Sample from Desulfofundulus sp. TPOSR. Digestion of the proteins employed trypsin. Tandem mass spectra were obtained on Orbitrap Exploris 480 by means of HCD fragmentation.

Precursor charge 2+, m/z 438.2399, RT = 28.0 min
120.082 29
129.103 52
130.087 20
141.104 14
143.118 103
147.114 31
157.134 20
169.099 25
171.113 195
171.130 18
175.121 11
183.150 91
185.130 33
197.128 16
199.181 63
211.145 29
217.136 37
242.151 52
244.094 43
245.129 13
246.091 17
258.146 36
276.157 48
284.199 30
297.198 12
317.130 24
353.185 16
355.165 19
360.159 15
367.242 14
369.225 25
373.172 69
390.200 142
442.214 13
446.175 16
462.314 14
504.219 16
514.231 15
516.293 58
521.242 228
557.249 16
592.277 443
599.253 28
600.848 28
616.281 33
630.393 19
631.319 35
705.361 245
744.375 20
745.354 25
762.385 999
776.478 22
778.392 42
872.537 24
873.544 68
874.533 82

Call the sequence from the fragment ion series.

The neutral mass is 874.465 Da for the 2+ precursor at m/z 438.2399.

Start at 19.018 (water plus a proton) and follow the y series from the C-terminus:
y1 147.114: +128.096 = K
y2 276.157: +129.043 = E
y3 390.200: +114.043 = N
y4 521.242: +131.042 = M
y5 592.277: +71.035 = A
y6 705.361: +113.084 = L/I
y7 762.385: +57.024 = G
From the final y ion to the full peptide (MH+): 113.09 = L/I

b ions in order from the N-terminus, measured from a proton (1.007):
b2 171.113: +170.106 = a gap consistent with A + V, or G + L/I
b3 284.199: +113.086 = L/I

For the matched peptide, IGLAMNEK, the calculated mass is 874.458 Da. The masses do not tell L from I, so that choice is not read from the ladders.

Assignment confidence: high, 99%
Fragment ions: y1-H2O = 129.103, y1-NH3 = 130.087, a2 = 143.118, y1 = 147.114, int. LA-CO = 157.134, b2 = 171.113, int. LA = 185.130, int. GLA = 242.151, int. NE = 244.094, int. MN = 246.091, y2-H2O = 258.146, y2 = 276.157, b3 = 284.199, int. AMN = 317.130, y6++ = 353.185, y3-NH3 = 373.172, y3 = 390.200, int. AMNE = 446.175, y4-NH3 = 504.219, y4 = 521.242, y5 = 592.277, y6 = 705.361, y7-H2O = 744.375, y7-NH3 = 745.354, y7 = 762.385